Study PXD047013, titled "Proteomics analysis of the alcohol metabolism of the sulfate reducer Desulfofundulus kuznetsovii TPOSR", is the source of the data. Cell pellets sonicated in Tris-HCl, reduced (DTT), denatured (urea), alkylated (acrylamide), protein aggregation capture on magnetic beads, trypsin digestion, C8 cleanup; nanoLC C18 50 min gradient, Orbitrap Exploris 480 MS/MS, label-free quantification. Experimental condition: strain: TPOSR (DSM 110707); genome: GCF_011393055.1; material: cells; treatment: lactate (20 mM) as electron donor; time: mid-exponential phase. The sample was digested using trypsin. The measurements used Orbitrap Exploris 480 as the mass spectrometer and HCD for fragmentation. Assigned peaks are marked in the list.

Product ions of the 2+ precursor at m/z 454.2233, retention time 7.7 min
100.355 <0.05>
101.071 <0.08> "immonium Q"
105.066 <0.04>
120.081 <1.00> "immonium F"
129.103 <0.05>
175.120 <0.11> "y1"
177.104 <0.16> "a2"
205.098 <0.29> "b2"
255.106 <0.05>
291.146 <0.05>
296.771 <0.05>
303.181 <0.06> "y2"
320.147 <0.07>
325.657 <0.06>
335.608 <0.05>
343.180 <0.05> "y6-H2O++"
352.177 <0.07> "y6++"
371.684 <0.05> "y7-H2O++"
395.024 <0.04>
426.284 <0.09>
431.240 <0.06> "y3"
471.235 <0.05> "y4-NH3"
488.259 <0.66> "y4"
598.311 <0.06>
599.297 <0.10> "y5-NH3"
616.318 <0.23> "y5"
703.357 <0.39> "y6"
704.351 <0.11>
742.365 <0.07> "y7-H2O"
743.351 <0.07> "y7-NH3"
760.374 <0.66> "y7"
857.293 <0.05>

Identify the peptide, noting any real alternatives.
#1 FGSQGQQR - 99%

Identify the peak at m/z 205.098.
You are looking at b2 at m/z 205.098, which corresponds to the first 2 residues (FG), charge 1+.

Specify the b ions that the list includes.
b2.

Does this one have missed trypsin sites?
Missed cleavages: none.